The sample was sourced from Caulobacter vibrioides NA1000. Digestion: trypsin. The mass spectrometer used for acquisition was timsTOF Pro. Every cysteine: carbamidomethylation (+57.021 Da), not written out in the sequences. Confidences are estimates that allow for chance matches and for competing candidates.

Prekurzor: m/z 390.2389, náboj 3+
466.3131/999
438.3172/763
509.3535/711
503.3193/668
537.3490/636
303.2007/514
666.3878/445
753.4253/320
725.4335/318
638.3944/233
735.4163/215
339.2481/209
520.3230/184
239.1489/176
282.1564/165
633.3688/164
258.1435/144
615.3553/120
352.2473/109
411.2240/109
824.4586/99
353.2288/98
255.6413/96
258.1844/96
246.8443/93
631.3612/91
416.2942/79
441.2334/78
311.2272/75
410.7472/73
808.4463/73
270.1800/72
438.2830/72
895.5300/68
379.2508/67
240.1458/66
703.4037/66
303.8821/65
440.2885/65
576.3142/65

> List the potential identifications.
VRPLAESIGVK
ID confidence: high

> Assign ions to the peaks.
303.2007 is y3; 503.3193 is y5; 703.4037 is y7; 353.2288 is b3; 466.3131 is b4; 537.3490 is b5; 666.3878 is b6; 753.4253 is b7; 895.5300 is y9-H2O; 239.1489 is b2-NH3; 520.3230 is b5-NH3; 735.4163 is b7-H2O; 438.3172 is a4; 509.3535 is a5; 638.3944 is a6; 725.4335 is a7; 258.1435 is internal-SIG; 270.1800 is internal-IGV; 411.2240 is internal-PLAE; 438.2830 is internal-RPLA

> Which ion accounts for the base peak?
The annotation at m/z 466.3131 is b4, which stands for the first 4 residues (VRPL), charge 1+.

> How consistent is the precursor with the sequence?
The calculated m/z equals 390.2398; accordingly, the error equals -2.3 ppm.